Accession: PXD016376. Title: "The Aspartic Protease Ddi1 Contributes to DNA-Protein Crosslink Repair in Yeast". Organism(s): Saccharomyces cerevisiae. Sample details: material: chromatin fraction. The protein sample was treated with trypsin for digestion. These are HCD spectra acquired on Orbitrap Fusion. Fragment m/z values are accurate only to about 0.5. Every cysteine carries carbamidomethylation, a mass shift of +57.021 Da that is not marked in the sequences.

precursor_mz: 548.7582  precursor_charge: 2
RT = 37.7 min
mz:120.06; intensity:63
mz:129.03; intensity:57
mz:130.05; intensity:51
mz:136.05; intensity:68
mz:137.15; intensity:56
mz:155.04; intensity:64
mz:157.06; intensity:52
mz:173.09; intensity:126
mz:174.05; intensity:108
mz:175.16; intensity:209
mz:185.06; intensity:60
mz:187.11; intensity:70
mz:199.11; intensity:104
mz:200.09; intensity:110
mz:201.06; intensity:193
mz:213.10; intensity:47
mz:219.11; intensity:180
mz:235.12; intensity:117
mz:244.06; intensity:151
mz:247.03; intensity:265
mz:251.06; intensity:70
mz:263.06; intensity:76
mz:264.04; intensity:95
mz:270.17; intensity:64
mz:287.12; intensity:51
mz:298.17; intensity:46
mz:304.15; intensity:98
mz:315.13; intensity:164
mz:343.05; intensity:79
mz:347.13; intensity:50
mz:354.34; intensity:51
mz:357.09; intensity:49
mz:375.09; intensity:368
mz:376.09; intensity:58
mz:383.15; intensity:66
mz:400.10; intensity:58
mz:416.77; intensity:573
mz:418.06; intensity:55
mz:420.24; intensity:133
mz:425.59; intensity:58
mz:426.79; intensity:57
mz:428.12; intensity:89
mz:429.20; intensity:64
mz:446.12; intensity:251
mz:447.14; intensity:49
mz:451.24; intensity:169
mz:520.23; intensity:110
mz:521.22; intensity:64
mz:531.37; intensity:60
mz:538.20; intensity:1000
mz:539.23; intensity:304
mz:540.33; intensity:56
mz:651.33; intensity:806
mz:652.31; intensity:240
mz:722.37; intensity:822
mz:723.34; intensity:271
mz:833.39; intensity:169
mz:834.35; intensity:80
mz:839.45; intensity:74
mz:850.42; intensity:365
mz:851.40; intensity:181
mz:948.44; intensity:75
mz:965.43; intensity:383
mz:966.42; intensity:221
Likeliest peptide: MDQAISFER, 0.99
Modifications: none
Chemical formula: C46H73N13O16S
Calculated mass: 1095.5019 Da
Error: -0.0 ppm
Matched intensity: 73%
Cleavages seen: 8 of 8
Source protein: Uridylate kinase (URA6, P15700)
Protein positions: 109-117
Observed mass: 1095.502 Da
Residues whose order the peaks leave open: none
Assignments: [(175.16, "y1+ +R"), (304.15, "y2+ +E"), (451.24, "y3+ +F"), (538.20, "y4+ +S"), (651.33, "y5+ +I"), (722.37, "y6+ +A"), (850.42, "y7+ +Q"), (965.43, "y8+ +D"), (247.03, "b2+ +MD"), (375.09, "b3+ +Q"), (446.12, "b4+ +A"), (157.06, "y1-H2O+"), (287.12, "y2-NH3+"), (520.23, "y4-H2O+"), (833.39, "y7-NH3+"), (416.77, "y7-H2O++"), (948.44, "y8-NH3+"), (357.09, "b3-H2O+"), (428.12, "b4-H2O+"), (219.11, "a2+"), (347.13, "a3+"), (120.06, "imm. F"), (376.09, "b3+ 13C"), (447.14, "b4+ 13C"), (539.23, "y4+ 13C"), (652.31, "y5+ 13C"), (723.34, "y6+ 13C"), (834.35, "y7-NH3+ 13C"), (851.40, "y7+ 13C"), (966.42, "y8+ 13C")]